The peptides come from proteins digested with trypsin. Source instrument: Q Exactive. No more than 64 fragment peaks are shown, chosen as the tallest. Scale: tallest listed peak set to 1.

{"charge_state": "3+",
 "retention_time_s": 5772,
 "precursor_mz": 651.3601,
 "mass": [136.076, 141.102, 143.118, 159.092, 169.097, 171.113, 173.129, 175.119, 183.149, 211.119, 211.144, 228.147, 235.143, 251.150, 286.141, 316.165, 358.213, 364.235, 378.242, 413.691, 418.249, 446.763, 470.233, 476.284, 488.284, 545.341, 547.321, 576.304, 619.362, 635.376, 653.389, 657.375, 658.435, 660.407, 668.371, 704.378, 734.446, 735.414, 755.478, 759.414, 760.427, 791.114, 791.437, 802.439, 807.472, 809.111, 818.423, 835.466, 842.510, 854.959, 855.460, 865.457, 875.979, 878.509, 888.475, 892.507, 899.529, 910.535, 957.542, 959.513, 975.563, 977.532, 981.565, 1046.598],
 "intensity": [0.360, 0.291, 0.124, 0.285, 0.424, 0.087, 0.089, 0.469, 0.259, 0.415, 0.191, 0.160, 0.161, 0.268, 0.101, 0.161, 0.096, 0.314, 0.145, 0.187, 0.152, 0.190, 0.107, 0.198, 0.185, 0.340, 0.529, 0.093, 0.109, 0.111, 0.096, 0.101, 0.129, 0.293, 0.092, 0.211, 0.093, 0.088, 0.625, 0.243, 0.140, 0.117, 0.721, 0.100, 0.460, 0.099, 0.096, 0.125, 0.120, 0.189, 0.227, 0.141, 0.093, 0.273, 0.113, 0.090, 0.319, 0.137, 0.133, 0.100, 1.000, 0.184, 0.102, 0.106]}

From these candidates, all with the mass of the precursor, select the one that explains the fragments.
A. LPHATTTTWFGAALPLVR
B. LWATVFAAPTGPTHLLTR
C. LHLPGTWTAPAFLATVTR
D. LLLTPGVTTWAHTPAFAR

Select C (LHLPGTWTAPAFLATVTR).

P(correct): 90%
Peak assignments:
175.12  y1+
476.28  y4+
547.32  y5+
660.41  y6+
807.47  y7+
878.51  y8+
975.56  y9+
488.28  y9++
1046.60  y10+
251.15  b2+
364.24  b3+
619.36  b6+
358.21  y3-NH3+
888.48  b8-H2O+
959.51  b9-H2O+
316.17  internal PAF
159.09  imm. W